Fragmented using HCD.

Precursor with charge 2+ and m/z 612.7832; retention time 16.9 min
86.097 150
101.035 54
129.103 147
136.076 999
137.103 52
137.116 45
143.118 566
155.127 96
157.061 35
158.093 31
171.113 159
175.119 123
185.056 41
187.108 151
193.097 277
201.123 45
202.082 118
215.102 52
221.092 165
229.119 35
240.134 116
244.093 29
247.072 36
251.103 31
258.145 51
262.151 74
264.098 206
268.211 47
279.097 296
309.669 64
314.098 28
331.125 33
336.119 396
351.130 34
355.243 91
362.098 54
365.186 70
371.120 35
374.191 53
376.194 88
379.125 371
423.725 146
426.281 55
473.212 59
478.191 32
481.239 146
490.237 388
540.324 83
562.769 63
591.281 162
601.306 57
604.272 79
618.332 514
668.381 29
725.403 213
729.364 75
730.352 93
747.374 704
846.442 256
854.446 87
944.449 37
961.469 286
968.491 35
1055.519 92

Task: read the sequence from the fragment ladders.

The precursor has m/z 612.7832 and charge 2+, which gives a neutral mass of 1223.552 Da.

y ions read from the C-terminal end; the starting point is water plus a proton (19.018):
y1 175.119: +156.101 = R
y2 262.151: +87.032 = S
y3 376.194: +114.043 = N
y4 490.237: +114.043 = N
y5 618.332: +128.095 = K
y6 747.374: +129.042 = E
y7 846.442: +99.068 = V
y8 961.469: +115.027 = D
What is left from the last y ion to MH+: 263.09 = a gap (residues unknown)

b series from the N-terminal end, starting value H+ (1.007):
b1 101.035: +100.028 = G with the terminal +43.01
b2 264.098: +163.063 = Y
b3 379.125: +115.027 = D
b4 478.191: +99.066 = V

The matched peptide is [+43.0058]-GYDVEKNNSR, calculated mass 1223.553 Da.

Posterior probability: 0.99
Identified fragments: 175.119 y1+ +R, 262.151 y2+ +S, 376.194 y3+ +N, 490.237 y4+ +N, 618.332 y5+ +K, 309.669 y5++, 747.374 y6+ +E, 374.191 y6++, 846.442 y7+ +V, 423.725 y7++, 961.469 y8+ +D, 481.239 y8++, 562.769 y9++ +Y, 101.035 b1+ +[+43.0058]-G, 264.098 b2+ +Y, 379.125 b3+ +D, 478.191 b4+ +V, 158.093 y1-NH3+, 473.212 y4-NH3+, 601.306 y5-NH3+, 729.364 y6-H2O+, 730.352 y6-NH3+, 365.186 y6-H2O++, 944.449 y8-NH3+, 351.130 a3+, 604.272 p-NH3++, 187.108 internal DV-CO, 201.123 internal VE-CO, 202.082 internal NS, 215.102 internal DV, 229.119 internal VE, 240.134 internal EK-H2O, 251.103 internal YD-CO, 258.145 internal EK, 279.097 internal YD, 136.076 Y immonium